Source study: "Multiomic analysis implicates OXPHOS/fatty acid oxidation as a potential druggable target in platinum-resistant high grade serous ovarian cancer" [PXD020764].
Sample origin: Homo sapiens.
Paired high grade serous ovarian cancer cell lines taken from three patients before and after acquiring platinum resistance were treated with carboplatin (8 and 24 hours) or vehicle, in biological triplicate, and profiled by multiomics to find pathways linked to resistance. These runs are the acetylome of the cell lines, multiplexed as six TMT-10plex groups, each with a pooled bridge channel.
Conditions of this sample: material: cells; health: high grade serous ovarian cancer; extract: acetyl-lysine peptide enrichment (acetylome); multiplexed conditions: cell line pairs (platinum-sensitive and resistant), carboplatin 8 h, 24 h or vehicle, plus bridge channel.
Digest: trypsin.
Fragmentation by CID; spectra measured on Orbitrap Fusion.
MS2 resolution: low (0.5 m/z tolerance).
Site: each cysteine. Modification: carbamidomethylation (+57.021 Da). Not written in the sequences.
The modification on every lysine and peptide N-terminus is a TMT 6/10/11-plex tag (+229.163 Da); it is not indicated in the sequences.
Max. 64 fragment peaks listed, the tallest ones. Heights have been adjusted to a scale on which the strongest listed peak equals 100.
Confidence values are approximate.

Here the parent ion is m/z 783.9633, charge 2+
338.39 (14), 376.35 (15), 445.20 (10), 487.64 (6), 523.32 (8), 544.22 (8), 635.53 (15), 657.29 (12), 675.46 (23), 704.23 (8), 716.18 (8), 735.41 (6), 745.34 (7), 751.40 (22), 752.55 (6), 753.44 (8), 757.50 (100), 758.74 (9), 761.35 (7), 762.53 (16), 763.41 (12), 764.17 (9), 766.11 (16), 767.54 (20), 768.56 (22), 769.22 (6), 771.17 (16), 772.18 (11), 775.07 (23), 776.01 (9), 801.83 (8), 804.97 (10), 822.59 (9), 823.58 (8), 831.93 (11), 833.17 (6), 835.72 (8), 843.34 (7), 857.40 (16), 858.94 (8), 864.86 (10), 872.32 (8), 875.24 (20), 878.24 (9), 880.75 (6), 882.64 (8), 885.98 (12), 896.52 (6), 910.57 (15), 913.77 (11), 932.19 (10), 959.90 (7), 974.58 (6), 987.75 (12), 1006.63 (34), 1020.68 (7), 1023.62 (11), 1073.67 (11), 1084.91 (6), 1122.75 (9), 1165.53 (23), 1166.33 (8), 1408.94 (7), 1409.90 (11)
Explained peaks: 763.41 is y7, 910.57 is y8, 1023.62 is y9, 1122.75 is y10, 445.20 is b2, 544.22 is b3, 657.29 is b4, 974.58 is b7, 1073.67 is b8, 745.34 is y7-H2O, 1006.63 is y9-NH3, 775.07 is parent-H2O 2+
Possible peptides: {"SQVLFAVVFTAR": "near certain, 99%"}
Mass error: -0.8 ppm
Explained intensity: 20%
Bonds covered: 6 of 11
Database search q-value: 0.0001
Source protein: ER lumen protein-retaining receptor 1 (KDELR1, P24390)
Protein's organism: Homo sapiens
Precursor neutral mass: 1565.912 Da